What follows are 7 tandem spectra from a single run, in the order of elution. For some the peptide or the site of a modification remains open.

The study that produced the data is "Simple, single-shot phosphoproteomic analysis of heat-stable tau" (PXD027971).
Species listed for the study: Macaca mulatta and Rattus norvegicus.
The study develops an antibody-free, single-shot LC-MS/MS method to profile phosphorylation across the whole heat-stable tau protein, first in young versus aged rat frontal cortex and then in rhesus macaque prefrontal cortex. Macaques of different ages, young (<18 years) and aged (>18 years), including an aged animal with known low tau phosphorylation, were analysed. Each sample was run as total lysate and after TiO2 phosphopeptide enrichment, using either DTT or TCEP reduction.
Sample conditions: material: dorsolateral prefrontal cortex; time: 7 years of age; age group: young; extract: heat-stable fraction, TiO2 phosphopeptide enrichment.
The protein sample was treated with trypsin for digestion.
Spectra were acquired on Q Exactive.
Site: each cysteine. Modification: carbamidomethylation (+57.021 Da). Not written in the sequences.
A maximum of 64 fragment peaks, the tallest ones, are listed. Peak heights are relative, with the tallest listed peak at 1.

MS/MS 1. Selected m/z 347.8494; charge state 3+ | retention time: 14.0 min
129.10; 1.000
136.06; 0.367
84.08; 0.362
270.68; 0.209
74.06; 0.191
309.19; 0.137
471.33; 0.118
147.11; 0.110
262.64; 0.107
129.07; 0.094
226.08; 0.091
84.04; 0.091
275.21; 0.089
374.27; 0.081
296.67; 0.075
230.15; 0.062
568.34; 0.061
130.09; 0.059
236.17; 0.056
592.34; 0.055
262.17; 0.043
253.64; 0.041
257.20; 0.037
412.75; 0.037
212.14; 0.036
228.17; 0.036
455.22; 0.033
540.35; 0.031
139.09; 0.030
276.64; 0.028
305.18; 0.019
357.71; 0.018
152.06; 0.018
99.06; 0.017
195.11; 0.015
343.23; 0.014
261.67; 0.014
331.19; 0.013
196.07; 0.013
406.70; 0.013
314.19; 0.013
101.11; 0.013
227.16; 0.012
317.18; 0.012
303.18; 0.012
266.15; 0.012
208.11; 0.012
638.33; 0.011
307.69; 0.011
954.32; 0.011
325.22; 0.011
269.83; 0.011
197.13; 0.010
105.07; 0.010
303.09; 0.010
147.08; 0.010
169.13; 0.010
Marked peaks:
| m/z | ion |
|---|---|
| 147.11 | y1 +K |
| 74.06 | y1²⁺ |
| 275.21 | y2 +K |
| 374.27 | y3 +V |
| 471.33 | y4 +P |
| 236.17 | y4²⁺ |
| 638.33 | y5 +S[+79.9663] |
| 406.70 | y7²⁺ +SS |
| 230.15 | b2 +TK |
| 317.18 | b3 +S |
| 129.10 | y1-H2O |
| 130.09 | y1-NH3 |
| 257.20 | y2-H2O |
| 540.35 | y5-H3PO4 |
| 270.68 | y5-H3PO4²⁺ |
| 314.19 | y6-H3PO4²⁺ |
| 357.71 | y7-H3PO4²⁺ |
| 212.14 | b2-H2O |
| 325.22 | PVK internal |
| 84.08 | Imm-K-NH3 |
| 101.11 | Imm-K |
Proposed sequence: TKSSS[+79.9663]PVKK
Match confidence: secure
Intensity explained: 62%
Backbone bonds with an ion: 7 of 8
Residues whose order the peaks leave open: T1-K2

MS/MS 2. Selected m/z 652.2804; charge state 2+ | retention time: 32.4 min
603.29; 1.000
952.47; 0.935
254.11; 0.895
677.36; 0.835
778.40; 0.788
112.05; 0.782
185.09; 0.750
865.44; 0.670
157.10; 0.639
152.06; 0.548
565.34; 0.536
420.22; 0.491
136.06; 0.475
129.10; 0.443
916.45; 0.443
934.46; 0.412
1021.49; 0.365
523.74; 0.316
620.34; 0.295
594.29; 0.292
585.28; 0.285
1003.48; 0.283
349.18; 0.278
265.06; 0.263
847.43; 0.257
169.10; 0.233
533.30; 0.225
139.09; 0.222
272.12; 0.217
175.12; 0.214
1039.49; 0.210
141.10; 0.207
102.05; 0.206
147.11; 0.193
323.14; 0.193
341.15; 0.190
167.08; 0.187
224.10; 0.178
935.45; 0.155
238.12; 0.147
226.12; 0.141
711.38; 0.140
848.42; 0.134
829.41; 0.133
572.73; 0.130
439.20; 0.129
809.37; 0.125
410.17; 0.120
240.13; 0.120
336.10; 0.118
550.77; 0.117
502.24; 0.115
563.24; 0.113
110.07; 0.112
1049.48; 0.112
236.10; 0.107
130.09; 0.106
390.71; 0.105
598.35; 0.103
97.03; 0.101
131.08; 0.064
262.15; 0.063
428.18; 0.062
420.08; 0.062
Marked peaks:
| m/z | ion |
|---|---|
| 175.12 | y1 +R |
| 262.15 | y2 +S |
| 349.18 | y3 +S |
| 420.22 | y4 +A |
| 533.30 | y5 +I |
| 620.34 | y6 +S |
| 677.36 | y7 +G |
| 778.40 | y8 +T |
| 865.44 | y9 +S |
| 185.09 | b2 +SP |
| 272.12 | b3 +S |
| 847.43 | y9-H2O |
| 848.42 | y9-NH3 |
| 934.46 | y10-H3PO4 |
| 1021.49 | y11-H3PO4 |
| 167.08 | b2-H2O |
| 254.11 | b3-H2O |
| 341.15 | b4-H3PO4 |
| 428.18 | b5-H3PO4 |
| 157.10 | a2 |
| 603.29 | parent-H3PO4²⁺ |
Proposed sequence: SPSS[+79.9663]STGSIASSR
Match confidence: outside chance
Alternative assignments: SPS[+79.9663]SSTGSIASSR [outside chance]; S[+79.9663]PSSSTGSIASSR [outside chance]
Localization is not certain.

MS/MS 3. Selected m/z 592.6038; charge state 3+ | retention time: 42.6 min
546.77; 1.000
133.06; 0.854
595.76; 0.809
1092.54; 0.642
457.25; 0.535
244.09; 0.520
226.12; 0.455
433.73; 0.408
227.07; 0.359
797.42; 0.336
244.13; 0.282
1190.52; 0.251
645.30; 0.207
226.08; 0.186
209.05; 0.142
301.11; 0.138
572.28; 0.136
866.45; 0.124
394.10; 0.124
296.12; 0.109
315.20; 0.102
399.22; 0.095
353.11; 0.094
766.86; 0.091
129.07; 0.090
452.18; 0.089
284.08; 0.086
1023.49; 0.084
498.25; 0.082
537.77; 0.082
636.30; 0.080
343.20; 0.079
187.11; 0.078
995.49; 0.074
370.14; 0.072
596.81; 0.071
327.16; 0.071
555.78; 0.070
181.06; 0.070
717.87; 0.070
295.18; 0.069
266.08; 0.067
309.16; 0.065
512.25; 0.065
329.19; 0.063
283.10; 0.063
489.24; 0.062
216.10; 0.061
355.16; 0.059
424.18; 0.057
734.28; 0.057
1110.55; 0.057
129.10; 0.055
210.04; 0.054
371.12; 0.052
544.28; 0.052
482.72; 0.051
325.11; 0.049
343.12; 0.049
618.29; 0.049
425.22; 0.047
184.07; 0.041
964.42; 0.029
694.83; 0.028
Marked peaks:
| m/z | ion |
|---|---|
| 329.19 | y3 +GPR |
| 457.25 | y4 +Q |
| 572.28 | y5 +D |
| 797.42 | y7 +PK |
| 399.22 | y7²⁺ |
| 964.42 | y8 +S[+79.9663] |
| 482.72 | y8²⁺ |
| 1190.52 | y10 +PE |
| 595.76 | y10²⁺ |
| 645.30 | y11²⁺ +V |
| 694.83 | y12²⁺ +V |
| 766.86 | y14²⁺ +GS |
| 244.09 | b2 +DQ |
| 301.11 | b3 +G |
| 866.45 | y8-H3PO4 |
| 433.73 | y8-H3PO4²⁺ |
| 995.49 | y9-H3PO4 |
| 498.25 | y9-H3PO4²⁺ |
| 1092.54 | y10-H3PO4 |
| 546.77 | y10-H3PO4²⁺ |
| 636.30 | y11-H2O²⁺ |
| 717.87 | y14-H3PO4²⁺ |
| 226.08 | b2-H2O |
| 227.07 | b2-NH3 |
| 283.10 | b3-H2O |
| 284.08 | b3-NH3 |
| 370.14 | b4-H2O |
| 371.12 | b4-NH3 |
| 216.10 | a2 |
| 187.11 | SV internal |
| 244.13 | KD internal |
| 343.20 | GSVV internal |
| 394.10 | PES[+79.9663] internal |
| 734.28 | PES[+79.9663]PKD internal |
Proposed sequence: DQGSVVPES[+79.9663]PKDQGPR
Match confidence: secure
Intensity explained: 69%
Backbone bonds with an ion: 10 of 15
Residues whose order the peaks leave open: D1-Q2, P7-E8, P10-K11, G14-R16

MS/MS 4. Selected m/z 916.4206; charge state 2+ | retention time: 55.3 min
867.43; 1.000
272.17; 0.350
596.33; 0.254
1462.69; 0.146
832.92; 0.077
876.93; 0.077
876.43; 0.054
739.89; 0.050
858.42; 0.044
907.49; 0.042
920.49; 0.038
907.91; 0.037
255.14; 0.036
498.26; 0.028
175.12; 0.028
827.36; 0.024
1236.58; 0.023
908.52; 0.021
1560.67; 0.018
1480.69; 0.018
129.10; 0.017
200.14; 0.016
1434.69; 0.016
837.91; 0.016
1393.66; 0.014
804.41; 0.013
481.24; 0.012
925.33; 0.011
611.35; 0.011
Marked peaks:
| m/z | ion |
|---|---|
| 175.12 | y1 +R |
| 272.17 | y2 +P |
| 498.26 | y4 +PE |
| 611.35 | y5 +L |
| 907.49 | y8 +PQA |
| 596.33 | y11²⁺ +GAR |
| 739.89 | y14²⁺ +ATD |
| 804.41 | y15²⁺ +E |
| 832.92 | y16²⁺ +G |
| 925.33 | b9 |
| 1560.67 | b15 |
| 255.14 | y2-NH3 |
| 481.24 | y4-NH3 |
| 827.36 | b9-H3PO4 |
| 1236.58 | b13-H3PO4 |
| 1462.69 | b15-H3PO4 |
| 867.43 | parent-H3PO4²⁺ |
| 907.91 | parent-NH3²⁺ |
Proposed sequence: S[+79.9663]GEATDGARPQALPEPR
Match confidence: secure
Intensity explained: 87%
Backbone bonds with an ion: 9 of 16
Residues whose order the peaks leave open: A4-D6, G7-R9, P10-A12, P14-E15

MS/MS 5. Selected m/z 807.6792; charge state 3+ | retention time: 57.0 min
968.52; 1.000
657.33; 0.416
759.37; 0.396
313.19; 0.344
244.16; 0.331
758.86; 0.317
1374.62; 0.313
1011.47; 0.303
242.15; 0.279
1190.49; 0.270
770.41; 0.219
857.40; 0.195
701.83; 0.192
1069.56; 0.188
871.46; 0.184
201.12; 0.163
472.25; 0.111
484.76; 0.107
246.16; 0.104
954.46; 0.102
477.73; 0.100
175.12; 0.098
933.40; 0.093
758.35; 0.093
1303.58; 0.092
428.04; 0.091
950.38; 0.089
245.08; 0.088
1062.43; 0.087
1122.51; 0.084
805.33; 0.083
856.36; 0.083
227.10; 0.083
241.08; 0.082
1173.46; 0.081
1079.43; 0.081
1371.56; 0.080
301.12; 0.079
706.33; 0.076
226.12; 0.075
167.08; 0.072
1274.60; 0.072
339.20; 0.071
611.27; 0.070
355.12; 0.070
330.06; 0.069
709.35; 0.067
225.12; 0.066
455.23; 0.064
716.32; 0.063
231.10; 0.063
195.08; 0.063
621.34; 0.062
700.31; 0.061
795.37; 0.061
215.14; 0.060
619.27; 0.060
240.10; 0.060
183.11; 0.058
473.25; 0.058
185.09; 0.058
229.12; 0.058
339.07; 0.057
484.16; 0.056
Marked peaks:
| m/z | ion |
|---|---|
| 175.12 | y1 +R |
| 246.16 | y2 +A |
| 472.25 | y4 +PE |
| 657.33 | y6 +GQ |
| 770.41 | y7 +L |
| 871.46 | y8 +T |
| 968.52 | y9 +P |
| 484.76 | y9²⁺ |
| 1069.56 | y10 +T |
| 455.23 | y4-NH3 |
| 1079.43 | b20-H2O²⁺ |
Proposed sequence: SS[+79.9663]PVNNHSS[+79.9663]PGQTPTLGQPEAR
Match confidence: uncertain
Alternative assignments: SSPVNNHS[+79.9663]S[+79.9663]PGQTPTLGQPEAR [outside chance]; S[+79.9663]SPVNNHSS[+79.9663]PGQTPTLGQPEAR [outside chance]; SS[+79.9663]PVNNHS[+79.9663]SPGQTPTLGQPEAR [outside chance]
Localization is not certain.

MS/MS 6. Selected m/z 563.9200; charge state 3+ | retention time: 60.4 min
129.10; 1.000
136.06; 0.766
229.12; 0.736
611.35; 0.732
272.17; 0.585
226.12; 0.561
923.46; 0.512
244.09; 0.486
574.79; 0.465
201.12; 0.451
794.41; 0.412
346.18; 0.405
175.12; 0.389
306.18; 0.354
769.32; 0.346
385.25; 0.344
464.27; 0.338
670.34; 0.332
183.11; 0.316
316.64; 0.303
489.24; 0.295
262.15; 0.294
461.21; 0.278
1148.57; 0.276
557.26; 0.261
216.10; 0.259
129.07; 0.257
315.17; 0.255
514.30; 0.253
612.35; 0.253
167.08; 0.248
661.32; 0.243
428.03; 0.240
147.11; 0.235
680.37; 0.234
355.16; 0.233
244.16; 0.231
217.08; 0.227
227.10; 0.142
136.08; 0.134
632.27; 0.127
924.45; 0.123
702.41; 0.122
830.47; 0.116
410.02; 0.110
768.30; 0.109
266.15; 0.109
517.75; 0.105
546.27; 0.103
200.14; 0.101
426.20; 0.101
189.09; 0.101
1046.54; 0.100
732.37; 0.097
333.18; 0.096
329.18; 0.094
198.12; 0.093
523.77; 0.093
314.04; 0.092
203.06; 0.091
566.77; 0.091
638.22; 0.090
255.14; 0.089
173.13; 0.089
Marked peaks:
| m/z | ion |
|---|---|
| 175.12 | y1 +R |
| 272.17 | y2 +P |
| 385.25 | y3 +L |
| 514.30 | y4 +E |
| 611.35 | y5 +P |
| 306.18 | y5²⁺ |
| 229.12 | b2 +LD |
| 255.14 | y2-NH3 |
| 680.37 | y6-H3PO4 |
| 794.41 | y7-H3PO4 |
| 923.46 | y8-H3PO4 |
| 1148.57 | y10-H3PO4 |
| 574.79 | y10-H3PO4²⁺ |
| 426.20 | b4-H2O |
| 201.12 | a2 |
| 355.16 | PQE internal |
Proposed sequence: LDSQPQENS[+79.9663]PELPR
Match confidence: secure
Intensity explained: 36%
Backbone bonds with an ion: 6 of 13
Residues whose order the peaks leave open: L1-D2, S3-S9

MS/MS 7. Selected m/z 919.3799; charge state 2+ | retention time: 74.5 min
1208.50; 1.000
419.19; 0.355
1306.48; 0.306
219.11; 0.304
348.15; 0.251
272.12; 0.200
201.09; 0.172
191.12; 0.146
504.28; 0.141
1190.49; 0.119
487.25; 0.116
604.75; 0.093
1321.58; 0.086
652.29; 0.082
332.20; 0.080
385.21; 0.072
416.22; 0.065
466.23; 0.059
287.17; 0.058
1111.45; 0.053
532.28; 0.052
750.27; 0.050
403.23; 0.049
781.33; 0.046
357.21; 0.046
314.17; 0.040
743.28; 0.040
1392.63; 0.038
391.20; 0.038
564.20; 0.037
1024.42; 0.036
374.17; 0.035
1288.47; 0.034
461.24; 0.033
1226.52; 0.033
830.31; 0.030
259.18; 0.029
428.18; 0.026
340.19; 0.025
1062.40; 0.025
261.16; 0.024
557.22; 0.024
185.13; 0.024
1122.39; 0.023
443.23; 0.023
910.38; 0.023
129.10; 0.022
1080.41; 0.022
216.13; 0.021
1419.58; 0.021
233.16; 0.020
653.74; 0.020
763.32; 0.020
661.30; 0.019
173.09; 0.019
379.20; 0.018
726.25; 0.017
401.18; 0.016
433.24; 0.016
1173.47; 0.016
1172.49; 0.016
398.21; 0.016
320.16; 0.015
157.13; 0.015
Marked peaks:
| m/z | ion |
|---|---|
| 564.20 | y4 |
| 750.27 | y6 +GE |
| 1122.39 | y9 +NEE |
| 1306.48 | y11 +PS |
| 653.74 | y11²⁺ |
| 219.11 | b2 +FA |
| 348.15 | b3 +E |
| 419.19 | b4 +A |
| 532.28 | b5 +L |
| 129.10 | y1-H2O |
| 216.13 | y2-H3PO4 |
| 379.20 | y3-H3PO4 |
| 466.23 | y4-H3PO4 |
| 652.29 | y6-H3PO4 |
| 781.33 | y7-H3PO4 |
| 1024.42 | y9-H3PO4 |
| 1111.45 | y10-H3PO4 |
| 1208.50 | y11-H3PO4 |
| 1288.47 | y11-H2O |
| 604.75 | y11-H3PO4²⁺ |
| 1321.58 | y12-H3PO4 |
| 661.30 | y12-H3PO4²⁺ |
| 1392.63 | y13-H3PO4 |
| 401.18 | b4-H2O |
| 191.12 | a2 |
| 320.16 | a3 |
| 391.20 | a4 |
| 504.28 | a5 |
| 910.38 | parent-H2O²⁺ |
| 157.13 | AL-CO internal |
| 173.09 | AE-CO internal |
| 185.13 | AL internal |
| 201.09 | AE internal |
| 272.12 | AEA internal |
| 314.17 | EAL internal |
| 385.21 | AEAL internal |
| 428.18 | PSNE internal |
| 557.22 | PSNEE internal |
Proposed sequence: FAEALPSNEEGESYS[+79.9663]K
Match confidence: probable
Alternative assignments: FAEALPSNEEGES[+79.9663]YSK [outside chance]
Localization is not certain.
Intensity explained: 80%
Backbone bonds with an ion: 7 of 15
Residues whose order the peaks leave open: F1-A2, P6-S7, N8-E10, G11-E12, S13-K16